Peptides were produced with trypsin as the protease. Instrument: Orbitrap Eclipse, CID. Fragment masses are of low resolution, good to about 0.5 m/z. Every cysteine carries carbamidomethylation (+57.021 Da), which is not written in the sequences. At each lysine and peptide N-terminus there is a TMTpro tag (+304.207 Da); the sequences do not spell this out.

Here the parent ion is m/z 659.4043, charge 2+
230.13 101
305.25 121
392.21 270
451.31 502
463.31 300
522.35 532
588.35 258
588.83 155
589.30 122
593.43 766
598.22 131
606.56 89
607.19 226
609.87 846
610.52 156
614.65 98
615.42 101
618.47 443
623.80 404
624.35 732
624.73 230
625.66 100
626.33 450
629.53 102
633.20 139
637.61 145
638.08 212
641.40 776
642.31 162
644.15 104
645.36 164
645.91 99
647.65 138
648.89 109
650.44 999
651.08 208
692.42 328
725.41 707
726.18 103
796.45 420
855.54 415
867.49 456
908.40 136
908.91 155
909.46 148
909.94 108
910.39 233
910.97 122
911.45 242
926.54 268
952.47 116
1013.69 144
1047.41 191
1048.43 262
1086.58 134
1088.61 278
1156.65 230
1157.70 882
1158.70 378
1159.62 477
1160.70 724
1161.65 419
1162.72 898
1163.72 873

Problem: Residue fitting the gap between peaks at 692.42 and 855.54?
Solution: The step is 163.12; tyrosine (Y) has residue mass 163.06 and matches it.

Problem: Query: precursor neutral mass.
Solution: That works out to 1316.794 Da: (m/z − 1.00728) × 2.

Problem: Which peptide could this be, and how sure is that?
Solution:
1. SAYVAAK, near certain

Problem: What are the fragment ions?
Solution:
prec-H2O^2	650.44
y3	593.43
b4	725.41
y2	522.35
y1	451.31
b6	867.49
b3	626.33
b5	796.45
y5	855.54
y4	692.42
b2	463.31
b1	392.21
y6	926.54

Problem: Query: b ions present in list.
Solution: b1, b2, b3, b4, b5 and b6.

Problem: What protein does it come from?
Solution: 3-hydroxybutyrate dehydrogenase (J4032_20530, A0ABY3WN21), residues 171 to 177 (not unique: other genes encoding it, 1).

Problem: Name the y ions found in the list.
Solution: y1, y2, y3, y4, y5 and y6.

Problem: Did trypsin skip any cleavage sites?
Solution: Zero missed sites.